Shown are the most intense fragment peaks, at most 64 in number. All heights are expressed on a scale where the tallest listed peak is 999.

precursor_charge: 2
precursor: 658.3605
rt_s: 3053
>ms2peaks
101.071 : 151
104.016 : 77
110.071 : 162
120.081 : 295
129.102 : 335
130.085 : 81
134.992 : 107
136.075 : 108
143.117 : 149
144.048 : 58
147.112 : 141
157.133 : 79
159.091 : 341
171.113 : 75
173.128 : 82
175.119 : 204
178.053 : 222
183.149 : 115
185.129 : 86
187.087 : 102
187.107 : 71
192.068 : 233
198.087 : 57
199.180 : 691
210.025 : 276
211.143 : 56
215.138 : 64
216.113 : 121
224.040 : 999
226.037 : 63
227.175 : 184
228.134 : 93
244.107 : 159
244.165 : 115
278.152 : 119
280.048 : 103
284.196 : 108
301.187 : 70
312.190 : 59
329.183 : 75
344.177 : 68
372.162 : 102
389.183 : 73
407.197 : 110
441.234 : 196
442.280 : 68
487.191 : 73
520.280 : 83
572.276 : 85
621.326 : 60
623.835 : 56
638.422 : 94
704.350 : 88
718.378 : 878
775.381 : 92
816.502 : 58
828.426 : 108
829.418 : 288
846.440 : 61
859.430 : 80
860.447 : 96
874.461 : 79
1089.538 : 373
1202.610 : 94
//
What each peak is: y(1)+ (147.112), y(2)+ (278.152), y(3)+ (407.197), y(4)+ (520.280), y(5)+ (621.326), y(6)+ (718.378), y(7)+ (846.440), y(9)+ (1089.538), b(2)+ (227.175), b(3)+ (284.196), y(1)-H2O+ (129.102), y(1)-NH3+ (130.085), y(3)-H2O+ (389.183), y(7)-H2O+ (828.426), y(7)-NH3+ (829.418), a(2)+ (199.180), int PTI (312.190), int PTIE (441.234), int PTIEM (572.276), imm(Q) (101.071), imm(W) (159.091)
Rank 1: LLGWQPTIEMK - high
Modifications: none
Calculated mass: 1314.7006 Da
Matched intensity: 45%
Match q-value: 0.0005
Neutral mass: 1314.706 Da
Order not fixed by the main ion series: none

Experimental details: The sample was digested using trypsin. Data were collected on Q Exactive HF.